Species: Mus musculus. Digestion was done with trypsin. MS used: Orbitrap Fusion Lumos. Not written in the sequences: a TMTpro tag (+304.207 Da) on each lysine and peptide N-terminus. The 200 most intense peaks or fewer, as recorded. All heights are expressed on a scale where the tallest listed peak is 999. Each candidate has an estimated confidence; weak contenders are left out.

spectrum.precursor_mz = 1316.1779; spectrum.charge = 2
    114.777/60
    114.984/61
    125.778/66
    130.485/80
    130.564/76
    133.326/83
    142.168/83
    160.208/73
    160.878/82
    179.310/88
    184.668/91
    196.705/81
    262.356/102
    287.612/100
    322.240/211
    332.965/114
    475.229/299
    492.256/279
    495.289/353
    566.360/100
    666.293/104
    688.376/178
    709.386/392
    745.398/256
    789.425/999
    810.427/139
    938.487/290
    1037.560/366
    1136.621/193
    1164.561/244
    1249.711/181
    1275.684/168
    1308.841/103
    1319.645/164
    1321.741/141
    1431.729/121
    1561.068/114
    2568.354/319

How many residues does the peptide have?
Residues: 20.

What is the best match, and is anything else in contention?
W[Trp->Kynurenin]VDTQVVLAM[Oxidation]PYDTPVPGYR [good]

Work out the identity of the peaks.
* 789.425 = y7
* 709.386 = b3
* 1037.560 = b6
* 495.289 = b1
* 475.229 = y4-NH3
* 938.487 = b5
* 492.256 = y4
* 1164.561 = y10
* 1136.621 = b7
* 1249.711 = b8
* 688.376 = y6
* 810.427 = b4
* 1431.729 = y13-CH4SO
* 566.360 = a2

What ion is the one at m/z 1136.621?
The ion b7 gives the peak at m/z 1136.621; it corresponds to the first 7 residues (WVDTQVV), charge 1+.

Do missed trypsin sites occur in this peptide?
The peptide contains none.

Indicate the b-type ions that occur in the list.
b1, b3, b4, b5, b6, b7 and b8.

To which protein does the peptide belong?
Glycogen phosphorylase, muscle form (Pygm, Q9WUB3), residues 216 to 235; it is shared, with other genes numbering 1.